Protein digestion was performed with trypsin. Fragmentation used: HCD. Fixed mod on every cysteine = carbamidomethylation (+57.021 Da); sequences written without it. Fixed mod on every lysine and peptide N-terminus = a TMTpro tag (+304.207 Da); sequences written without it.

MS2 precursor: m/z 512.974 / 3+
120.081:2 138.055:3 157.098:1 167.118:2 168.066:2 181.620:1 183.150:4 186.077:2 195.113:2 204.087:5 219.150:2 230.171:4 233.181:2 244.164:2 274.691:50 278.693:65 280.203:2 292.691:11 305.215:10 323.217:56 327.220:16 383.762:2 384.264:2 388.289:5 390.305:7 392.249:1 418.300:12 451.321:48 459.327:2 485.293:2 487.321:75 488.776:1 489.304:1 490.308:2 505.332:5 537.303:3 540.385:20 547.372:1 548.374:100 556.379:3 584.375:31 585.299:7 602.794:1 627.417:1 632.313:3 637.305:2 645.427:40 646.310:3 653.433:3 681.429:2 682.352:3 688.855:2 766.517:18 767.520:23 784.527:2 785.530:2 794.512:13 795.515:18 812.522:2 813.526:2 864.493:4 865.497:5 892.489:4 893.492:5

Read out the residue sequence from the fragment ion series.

Neutral mass 1535.900 Da (precursor m/z 512.974, 3+).

Series: y; read from: C-terminus; start: water plus a proton (19.018):
y1 451.321: +432.303 = K(+304.21)
y2 548.374: +97.053 = P
y3 645.427: +97.053 = P
Interval from the last y ion to the full peptide (MH+): 891.48 = a gap of unknown composition

b-ion ladder, read starting at the N-terminus, from a single proton (1.007):
b1 418.300: +417.293 = L/I with the terminal +304.21
b2 585.299: +166.999 = S(+79.97)
b3 682.352: +97.053 = P
b5 892.489: +210.137 = a gap that fits L/I + P (order open)
MH+ - H2O - last b ion: 626.41 = a gap of unknown composition

Partial sequence: LS(ph)P[gap 210.137]PPK. L stands for leucine or isoleucine, which have the same mass.

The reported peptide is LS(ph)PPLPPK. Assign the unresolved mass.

The gap of 210.137 is PL, calculated 210.137.
Total: 1535.897 Da calculated, 1535.900 Da from the precursor.

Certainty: 99%
Peaks accounted for:
y1: 451.321
y2: 548.374
y2(2+): 274.691
y3: 645.427
y3(2+): 323.217
b1: 418.300
b2: 585.299
b3: 682.352
b5: 892.489
y3-H2O: 627.417
b2-H3PO4: 487.321
b3-H3PO4: 584.375
b4-H3PO4: 681.429
b5-H3PO4: 794.512
a1: 390.305
a5: 864.493
PP-CO internal: 167.118
PP internal: 195.113
intact tag: 305.215